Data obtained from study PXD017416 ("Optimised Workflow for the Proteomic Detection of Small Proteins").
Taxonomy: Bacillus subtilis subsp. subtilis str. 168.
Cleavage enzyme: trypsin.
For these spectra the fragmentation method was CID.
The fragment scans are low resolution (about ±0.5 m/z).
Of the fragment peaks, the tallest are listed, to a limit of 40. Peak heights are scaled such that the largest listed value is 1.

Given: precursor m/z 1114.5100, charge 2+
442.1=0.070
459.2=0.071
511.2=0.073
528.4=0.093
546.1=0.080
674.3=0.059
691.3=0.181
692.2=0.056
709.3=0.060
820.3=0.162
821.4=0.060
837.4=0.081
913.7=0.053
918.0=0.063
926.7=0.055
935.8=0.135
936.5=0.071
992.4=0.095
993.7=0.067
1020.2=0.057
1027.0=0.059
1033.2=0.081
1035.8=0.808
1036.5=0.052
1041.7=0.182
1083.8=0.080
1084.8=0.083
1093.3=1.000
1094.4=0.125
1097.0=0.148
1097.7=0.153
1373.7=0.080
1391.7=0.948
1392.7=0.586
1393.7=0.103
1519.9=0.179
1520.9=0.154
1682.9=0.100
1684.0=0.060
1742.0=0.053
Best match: (+43.01)-DHYSYKPAETSMSAEELVK
Probability: 85%
Lower-ranked matches: another sequence or form (15%)
Calculated monoisotopic mass: 2227.0103 Da | Bonds covered: 8 of 18 | Taxon: Bacillus subtilis | Observed mass: 2227.005 Da | Residues the ladder does not order: H2-Y3, P7-T10, S11-E16, L17-V18
Peak labels: 459.2 -> b3, 528.4 -> b4-H2O, 546.1 -> b4, 691.3 -> b5-H2O, 709.3 -> b5, 820.3 -> b6-NH3, 821.4 -> b6-NH3 iso1, 837.4 -> b6, 935.8 -> b16++, 993.7 -> y9, 1035.8 -> y18++, 1041.7 -> b18++, 1373.7 -> y13-H2O, 1391.7 -> y13, 1392.7 -> y13 iso1, 1519.9 -> y14, 1520.9 -> y14 iso1, 1682.9 -> y15, 1684.0 -> y15 iso1